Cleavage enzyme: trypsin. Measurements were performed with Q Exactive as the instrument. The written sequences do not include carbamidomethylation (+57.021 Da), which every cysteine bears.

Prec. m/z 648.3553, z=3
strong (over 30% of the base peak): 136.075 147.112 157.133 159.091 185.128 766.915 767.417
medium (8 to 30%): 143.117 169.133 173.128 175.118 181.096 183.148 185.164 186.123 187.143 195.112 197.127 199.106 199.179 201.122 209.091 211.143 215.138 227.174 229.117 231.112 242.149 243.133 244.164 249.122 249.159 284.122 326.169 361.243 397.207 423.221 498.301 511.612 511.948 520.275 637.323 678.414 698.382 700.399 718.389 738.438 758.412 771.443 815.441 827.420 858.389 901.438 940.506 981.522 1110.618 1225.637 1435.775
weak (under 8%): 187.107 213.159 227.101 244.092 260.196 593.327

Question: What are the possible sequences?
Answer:
  AIEPPPLDAVIEAEHTLK: 0.99

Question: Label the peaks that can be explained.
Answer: 147.112: y1 +K, 260.196: y2 +L, 361.243: y3 +T, 498.301: y4 +H, 698.382: y6 +AE, 827.420: y7 +E, 940.506: y8 +I, 1110.618: y10 +AV, 1225.637: y11 +D, 1435.775: y13 +PL, 718.389: y13^2+, 766.915: y14^2+ +P, 815.441: y15^2+ +P, 185.128: b2 +AI, 700.399: b7-H2O, 157.133: a2, 326.169: internal PLD, 397.207: internal PLDA, 423.221: internal PPLD, 520.275: internal PPPLD, 593.327: internal PPLDAV, 767.417: y14^2+ isotope

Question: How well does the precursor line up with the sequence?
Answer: m/z (calc) = 648.3543; error = +1.5 ppm.

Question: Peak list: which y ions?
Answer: y1, y2, y3, y4, y6, y7, y8, y10, y11, y13, y14 and y15.